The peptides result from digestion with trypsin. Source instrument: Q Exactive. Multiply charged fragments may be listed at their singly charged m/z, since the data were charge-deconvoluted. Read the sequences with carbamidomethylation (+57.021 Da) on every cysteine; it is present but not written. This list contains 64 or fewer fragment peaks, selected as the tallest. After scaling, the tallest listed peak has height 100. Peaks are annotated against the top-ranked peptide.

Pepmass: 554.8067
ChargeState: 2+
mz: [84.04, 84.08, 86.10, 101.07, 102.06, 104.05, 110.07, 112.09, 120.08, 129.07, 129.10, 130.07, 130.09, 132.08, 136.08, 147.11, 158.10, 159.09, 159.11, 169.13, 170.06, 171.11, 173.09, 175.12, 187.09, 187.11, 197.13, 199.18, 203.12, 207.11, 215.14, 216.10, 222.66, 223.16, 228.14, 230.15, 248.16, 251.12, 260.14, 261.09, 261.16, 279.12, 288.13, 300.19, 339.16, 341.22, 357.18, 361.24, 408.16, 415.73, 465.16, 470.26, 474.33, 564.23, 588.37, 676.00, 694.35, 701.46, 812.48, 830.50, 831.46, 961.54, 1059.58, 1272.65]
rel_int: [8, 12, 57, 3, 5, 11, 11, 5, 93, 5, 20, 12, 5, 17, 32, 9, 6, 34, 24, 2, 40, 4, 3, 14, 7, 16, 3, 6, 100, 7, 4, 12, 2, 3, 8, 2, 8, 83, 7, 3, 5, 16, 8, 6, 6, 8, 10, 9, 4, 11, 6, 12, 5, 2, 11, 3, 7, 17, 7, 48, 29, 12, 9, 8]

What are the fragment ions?
  120.08 Imm-F
  251.12 a2
  86.10 Imm-L/I
  830.50 y7
  129.10 y1-H2O
  701.46 y6
  279.12 b2
  84.08 Imm-K-NH3
  961.54 y8
  470.26 internal-EINL
  104.05 Imm-M
  588.37 y5
  357.18 internal-EIN
  147.11 y1
  361.24 y3
  228.14 internal-IN
  84.04 Imm-E-H2O
  248.16 y2
  341.22 internal-INL
  812.48 y7-H2O
  339.16 internal-EIN-H2O
  102.06 Imm-E
  474.33 y4
  130.09 y1-NH3
  408.16 b3
  215.14 internal-LT
  261.09 internal-ME
  197.13 internal-LT-H2O
  230.15 y2-H2O

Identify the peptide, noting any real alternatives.
FMEINLLTK
Match probability: 99%

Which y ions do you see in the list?
y1, y2, y3, y4, y5, y6, y7 and y8.

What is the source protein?
Prefoldin subunit 3 (NEMVEDRAFT_v1g176056, A7T0Y5), residues 58 to 66.

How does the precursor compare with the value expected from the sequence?
Theory gives m/z 554.8072; the error is then -0.9 ppm.

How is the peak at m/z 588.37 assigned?
At m/z 588.37 the ion is y5, which denotes the last 5 residues (NLLTK), charge 1+.